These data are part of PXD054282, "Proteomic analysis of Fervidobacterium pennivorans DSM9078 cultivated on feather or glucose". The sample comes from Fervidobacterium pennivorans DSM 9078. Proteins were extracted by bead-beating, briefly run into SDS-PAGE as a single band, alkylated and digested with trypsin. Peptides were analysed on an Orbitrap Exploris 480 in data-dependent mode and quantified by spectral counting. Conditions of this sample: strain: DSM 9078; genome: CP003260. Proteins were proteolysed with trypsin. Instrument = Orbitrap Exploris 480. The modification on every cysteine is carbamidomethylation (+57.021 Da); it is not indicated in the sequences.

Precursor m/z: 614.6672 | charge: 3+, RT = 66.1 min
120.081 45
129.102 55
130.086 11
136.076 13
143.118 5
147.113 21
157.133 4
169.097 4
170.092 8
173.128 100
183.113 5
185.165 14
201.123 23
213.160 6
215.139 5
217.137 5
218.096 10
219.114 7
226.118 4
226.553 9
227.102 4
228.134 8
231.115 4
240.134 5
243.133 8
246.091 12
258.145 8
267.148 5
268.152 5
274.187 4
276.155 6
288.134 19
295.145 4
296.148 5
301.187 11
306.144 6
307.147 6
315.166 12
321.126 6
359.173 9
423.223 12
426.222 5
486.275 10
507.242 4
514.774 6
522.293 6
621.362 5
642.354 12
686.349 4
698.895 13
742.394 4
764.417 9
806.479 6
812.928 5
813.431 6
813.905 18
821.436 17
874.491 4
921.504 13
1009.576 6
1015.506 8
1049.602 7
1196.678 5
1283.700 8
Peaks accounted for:
imm(F)	120.081
y1-H2O	129.102
y1-NH3	130.086
y1	147.113
a2	173.128
b2-H2O	183.113
b2	201.123
internal NM-CO	218.096
internal LN	228.134
internal NM	246.091
y2-H2O	258.145
y2	276.155
b3	315.166
internal LNM	359.173
y3	423.223
y4	522.293
y5	621.362
y11^2+	642.354
y12^2+	698.895
y13^2+	764.417
y7	806.479
y14-NH3^2+	812.928
y14-NH3^2+ isotope	813.431
y14^2+	821.436
y9	1049.602
y10	1196.678
y11	1283.700
Top candidate: SLNMLSFKDGKVVFEK, 99%
Modified residues: none; Calculated mass: 1840.9757 Da; Intensity explained: 63%; Cleavages seen: 12 of 15; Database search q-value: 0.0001; From protein: 5'-nucleotidase/2',3'-cyclic phosphodiesterase-like hydrolase (Ferpe_1001, H9UC67); Location: 411-426; Measured neutral mass: 1840.980 Da